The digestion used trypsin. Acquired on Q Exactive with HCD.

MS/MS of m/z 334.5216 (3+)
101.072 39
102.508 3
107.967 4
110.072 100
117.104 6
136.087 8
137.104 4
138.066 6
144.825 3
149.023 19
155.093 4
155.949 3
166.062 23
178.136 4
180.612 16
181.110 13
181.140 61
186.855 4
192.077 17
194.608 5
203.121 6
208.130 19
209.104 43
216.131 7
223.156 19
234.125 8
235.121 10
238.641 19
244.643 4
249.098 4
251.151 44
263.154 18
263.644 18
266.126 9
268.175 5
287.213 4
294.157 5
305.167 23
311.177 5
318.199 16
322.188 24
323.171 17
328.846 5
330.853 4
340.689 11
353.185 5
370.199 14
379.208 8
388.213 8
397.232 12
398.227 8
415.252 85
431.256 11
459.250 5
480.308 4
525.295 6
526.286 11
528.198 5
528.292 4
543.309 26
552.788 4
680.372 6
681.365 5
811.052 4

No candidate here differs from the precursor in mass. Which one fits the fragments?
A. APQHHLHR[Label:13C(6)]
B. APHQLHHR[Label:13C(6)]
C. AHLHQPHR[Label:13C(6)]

Answer: C
Totals of matched b and y ions: 2 for A, 2 for B and 12 for C.

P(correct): 0.99
Peak labels:
immonium Q	101.07
immonium H	110.07
a2	181.11
y1	181.14
y3(2+)	208.13
b2	209.10
internal HL-CO	223.16
internal PH	235.12
internal HL	251.15
y4-NH3(2+)	263.64
internal HQ	266.13
b5(2+)	294.16
y2	318.20
b3	322.19
parent-NH3(3+)	328.85
y5(2+)	340.69
internal LHQ	379.21
internal HLH	388.21
y6(2+)	397.23
y3-NH3	398.23
y3	415.25
a4	431.26
b4	459.25
y4-NH3	526.29
y4	543.31
y5	680.37